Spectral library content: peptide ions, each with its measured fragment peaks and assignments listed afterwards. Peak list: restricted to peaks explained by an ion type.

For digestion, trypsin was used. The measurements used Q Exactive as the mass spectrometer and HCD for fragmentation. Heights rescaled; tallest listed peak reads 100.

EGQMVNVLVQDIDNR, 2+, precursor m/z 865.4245
101.071  45 imm Q
169.060  20 b2-H2O
175.118  31 y1
186.086  31 internal GQ
201.123  13 internal DI-CO
213.159  8 internal VL
214.118  14 internal VN
229.117  12 internal DI
244.091  7 internal QD
272.134  14 y2-NH3
287.133  7 a3
289.161  79 y2
297.118  100 b3-H2O
315.128  86 b3
345.157  10 internal MVN
404.186  16 y3
428.158  34 b4-H2O
446.167  17 b4
517.270  28 y4
527.222  12 b5-H2O
545.230  7 b5
632.293  22 y5
642.255  8 b6-NH3
740.333  15 b7-H2O
742.342  11 y6-H2O
743.326  9 y6-NH3
760.350  36 y6
859.424  54 y7
972.506  80 y8
1071.573  23 y9
1168.584  7 y10-NH3
1185.618  56 y10
ID confidence: 0.99

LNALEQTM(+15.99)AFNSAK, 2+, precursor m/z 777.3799
104.053  15 imm M
120.081  7 imm F
129.102  17 y1-H2O
130.086  10 y1-NH3
147.112  22 y1
157.133  14 internal AL-CO
158.092  11 internal NA-CO
159.077  8 internal SA
185.128  11 internal AL
186.088  9 internal NA
200.139  10 a2
201.122  13 y2-NH3
211.107  12 b2-NH3
218.149  7 y2
228.133  100 b2
240.098  7 internal EQ-H2O
243.134  7 internal LE
258.110  6 internal EQ
281.161  7 b3-H2O
282.145  8 b3-NH3
299.170  94 b3
305.180  12 y3
419.222  15 y4
428.211  6 internal NALE
442.230  14 internal ALEQ
566.290  14 y5
637.330  12 y6
720.363  8 y7-CH4SO
770.411  6 b7
784.360  6 y7
821.415  14 y8-CH4SO
885.407  11 y8
996.445  6 y9-NH3
1013.478  12 y9
1142.518  13 y10
ID confidence: 0.99

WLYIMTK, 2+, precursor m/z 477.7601
104.053  6 imm M
129.102  52 y1-H2O
130.086  23 y1-NH3
136.075  43 imm Y
147.112  38 y1
159.091  100 imm W
230.149  13 y2-H2O
248.160  38 y2
272.175  54 a2
300.169  7 b2
361.192  6 y3-H2O
379.200  39 y3
390.240  8 internal LYI
492.284  14 y4
655.344  31 y5
768.432  14 y6
ID confidence: 0.99

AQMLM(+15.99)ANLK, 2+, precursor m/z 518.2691
101.071  14 imm Q
104.053  8 imm M
129.102  42 y1-H2O
130.085  16 y1-NH3
147.112  32 y1
182.091  7 b2-H2O
183.075  71 b2-NH3
200.101  100 b2
260.195  16 y2
331.140  9 b3
333.120  7 internal M(+15.99)AN
357.210  6 y3-NH3
374.237  9 y3
392.167  5 internal MLM(+15.99)
445.275  21 y4
446.203  7 internal LM(+15.99)AN
528.306  12 y5-CH4SO
592.306  19 y5
641.392  22 y6-CH4SO
705.391  19 y6
772.434  38 y7-CH4SO
836.434  22 y7
ID confidence: 0.99